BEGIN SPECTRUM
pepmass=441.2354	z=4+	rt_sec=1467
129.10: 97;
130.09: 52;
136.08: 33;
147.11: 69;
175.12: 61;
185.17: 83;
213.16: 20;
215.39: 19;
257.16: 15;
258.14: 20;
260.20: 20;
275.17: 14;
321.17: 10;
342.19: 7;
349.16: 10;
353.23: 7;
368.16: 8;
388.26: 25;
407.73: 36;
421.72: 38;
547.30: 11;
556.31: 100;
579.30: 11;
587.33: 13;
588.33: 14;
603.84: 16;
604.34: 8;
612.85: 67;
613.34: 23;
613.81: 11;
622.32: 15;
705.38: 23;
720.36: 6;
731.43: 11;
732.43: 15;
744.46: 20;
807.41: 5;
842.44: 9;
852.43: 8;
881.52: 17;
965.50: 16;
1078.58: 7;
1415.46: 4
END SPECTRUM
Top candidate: RPVSHQHLSNSMLQK, 99%
PTMs: none
Precursor error: +1.2 ppm
Matched intensity: 39%
Protein match: Zinc finger protein 217 (Zfp217, Q3U0X6)
Organism: Mus musculus
Observed mass: 1760.912 Da
Residues whose order the peaks leave open: R1-V3, S4-Q6, N10-S11
Peak assignments:
* 129.10 = y(1)-H2O
* 147.11 = y(1)
* 130.09 = y(1)-NH3
* 421.72 = b(7)++
* 388.26 = y(3)
* 705.38 = b(6)
* 258.14 = y(2)-NH3
* 622.32 = b(11)++
* 257.16 = y(2)-H2O
* 588.33 = y(5)-H2O
* 275.17 = y(2)
* 613.81 = b(11)-NH3++
* 842.44 = b(7)
* 353.23 = b(3)
* 720.36 = y(6)
* 807.41 = y(7)

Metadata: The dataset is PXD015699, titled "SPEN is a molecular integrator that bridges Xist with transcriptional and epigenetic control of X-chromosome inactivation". The sample was sourced from Mus musculus. Sample conditions: material: nuclear extract; extract: GFP-trap immunoprecipitate. The digestion used trypsin. Acquisition: HCD on Q Exactive HF-X.